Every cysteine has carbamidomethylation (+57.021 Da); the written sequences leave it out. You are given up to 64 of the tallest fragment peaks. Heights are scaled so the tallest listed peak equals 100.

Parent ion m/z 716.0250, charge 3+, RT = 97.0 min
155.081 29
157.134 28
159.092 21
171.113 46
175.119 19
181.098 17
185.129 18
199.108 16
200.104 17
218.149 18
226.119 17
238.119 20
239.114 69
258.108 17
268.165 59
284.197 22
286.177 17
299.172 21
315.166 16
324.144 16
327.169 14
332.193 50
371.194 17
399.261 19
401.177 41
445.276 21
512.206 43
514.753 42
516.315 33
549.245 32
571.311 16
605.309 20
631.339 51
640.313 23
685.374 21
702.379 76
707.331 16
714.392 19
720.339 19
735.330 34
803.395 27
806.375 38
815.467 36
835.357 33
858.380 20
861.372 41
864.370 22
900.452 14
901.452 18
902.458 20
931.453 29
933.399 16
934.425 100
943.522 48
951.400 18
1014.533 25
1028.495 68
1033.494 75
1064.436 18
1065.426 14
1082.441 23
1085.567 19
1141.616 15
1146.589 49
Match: FGVSAAAMAVAAAPGAGGAAAAEEK
Confidence: 60%
Labelled peaks: 1028.495 (y12) | 514.753 (y12^2) | 806.375 (b9) | 931.453 (y11) | 803.395 (y9)
Likely also present: ATILVVDDEMGIR, charge 2, m/z 716.38; its peaks: 175.119 (y1) | 286.177 (b3) | 399.261 (b4) | 605.309 (y5) | 835.357 (y7) | 934.425 (y8) | 1033.494 (y9)

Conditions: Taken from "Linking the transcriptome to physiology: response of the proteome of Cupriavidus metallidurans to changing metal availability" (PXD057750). The sample comes from Cupriavidus metallidurans CH34. The sample: medium: Tris-buffered mineral salt medium with sodium gluconate. Protein digestion was performed with trypsin. MS2 spectra: HCD, acquired on Orbitrap Exploris 480.